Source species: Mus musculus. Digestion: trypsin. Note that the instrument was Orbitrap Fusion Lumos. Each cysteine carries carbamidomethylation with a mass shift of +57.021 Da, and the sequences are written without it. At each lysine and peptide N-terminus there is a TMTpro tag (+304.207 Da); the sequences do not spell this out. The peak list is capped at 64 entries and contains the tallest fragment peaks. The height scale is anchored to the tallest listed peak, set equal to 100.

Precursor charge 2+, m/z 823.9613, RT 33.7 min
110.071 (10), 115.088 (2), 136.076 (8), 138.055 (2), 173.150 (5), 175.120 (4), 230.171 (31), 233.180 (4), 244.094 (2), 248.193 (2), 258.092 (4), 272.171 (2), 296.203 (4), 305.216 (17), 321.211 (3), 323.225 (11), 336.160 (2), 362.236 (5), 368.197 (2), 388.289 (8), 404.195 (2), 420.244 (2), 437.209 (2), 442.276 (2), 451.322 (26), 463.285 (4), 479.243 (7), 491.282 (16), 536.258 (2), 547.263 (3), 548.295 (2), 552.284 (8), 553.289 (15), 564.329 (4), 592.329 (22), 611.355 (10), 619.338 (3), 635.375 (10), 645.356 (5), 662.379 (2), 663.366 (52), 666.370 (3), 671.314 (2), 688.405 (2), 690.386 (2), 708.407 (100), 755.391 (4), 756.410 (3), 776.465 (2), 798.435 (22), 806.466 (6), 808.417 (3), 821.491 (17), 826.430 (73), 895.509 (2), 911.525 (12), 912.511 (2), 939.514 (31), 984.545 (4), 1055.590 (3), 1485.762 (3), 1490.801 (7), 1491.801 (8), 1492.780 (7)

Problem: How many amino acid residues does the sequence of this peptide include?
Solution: Length: 9 residues.

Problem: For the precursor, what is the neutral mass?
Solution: M = (m/z − 1.00728) × 2 = 1645.908 Da.

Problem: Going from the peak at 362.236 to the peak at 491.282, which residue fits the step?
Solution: The gap comes to 129.046. The residue that fits is glutamate (E), residue mass 129.043.

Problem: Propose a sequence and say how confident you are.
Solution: GETAYLPCK
P(correct): 0.99
Could also be: none

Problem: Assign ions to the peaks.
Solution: {"y3": 708.407, "b5": 826.430, "b4": 663.366, "b6": 939.514, "y1": 451.322, "a5": 798.435, "b3": 592.329, "whole tag": 305.216, "y4": 821.491, "b2": 491.282, "a6": 911.525, "y2": 611.355, "a4": 635.375, "imm. Y": 136.076, "b1": 362.236, "b4-H2O": 645.356, "a2": 463.285, "a3": 564.329, "internal PC": 258.092, "b5-H2O": 808.417, "y6": 1055.590, "internal TAY": 336.160}

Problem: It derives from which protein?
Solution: Coxsackievirus and adenovirus receptor homolog (Cxadr, P97792), residues 34 to 42.

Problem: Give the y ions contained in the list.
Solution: y1, y2, y3, y4 and y6.